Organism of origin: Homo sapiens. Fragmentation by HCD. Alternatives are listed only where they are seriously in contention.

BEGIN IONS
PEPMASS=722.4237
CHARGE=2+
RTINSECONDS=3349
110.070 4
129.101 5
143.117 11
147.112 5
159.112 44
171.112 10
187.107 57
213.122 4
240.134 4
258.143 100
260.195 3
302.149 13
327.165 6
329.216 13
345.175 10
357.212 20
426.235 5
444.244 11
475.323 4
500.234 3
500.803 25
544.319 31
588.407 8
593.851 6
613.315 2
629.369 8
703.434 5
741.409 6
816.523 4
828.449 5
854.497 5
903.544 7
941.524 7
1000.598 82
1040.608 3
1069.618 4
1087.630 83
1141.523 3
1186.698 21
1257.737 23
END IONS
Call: SVAVSPSLDLSKIK (confidence 99%)
Mods: none; Precursor mass error: -1.1 ppm; Matched intensity: 91%; Bond coverage: 11 of 13; Protein: Filamin-A (FLNA, P21333); Protein positions: 962-975; Organism: Homo sapiens; Precursor neutral mass: 1442.833 Da
Interpreted peaks: 147.112 -> y1 | 260.195 -> y2 | 475.323 -> y4 | 588.407 -> y5 | 703.434 -> y6 | 816.523 -> y7 | 903.544 -> y8 | 1000.598 -> y9 | 500.803 -> y9++ | 1087.630 -> y10 | 544.319 -> y10++ | 1186.698 -> y11 | 593.851 -> y11++ | 1257.737 -> y12 | 629.369 -> y12++ | 187.107 -> b2 | 258.143 -> b3 | 357.212 -> b4 | 444.244 -> b5 | 741.409 -> b8 | 129.101 -> y1-H2O | 1069.618 -> y10-H2O | 240.134 -> b3-H2O | 426.235 -> b5-H2O | 159.112 -> a2 | 329.216 -> a4 | 143.117 -> internal VA-CO | 171.112 -> internal VA | 613.315 -> internal PSLDLS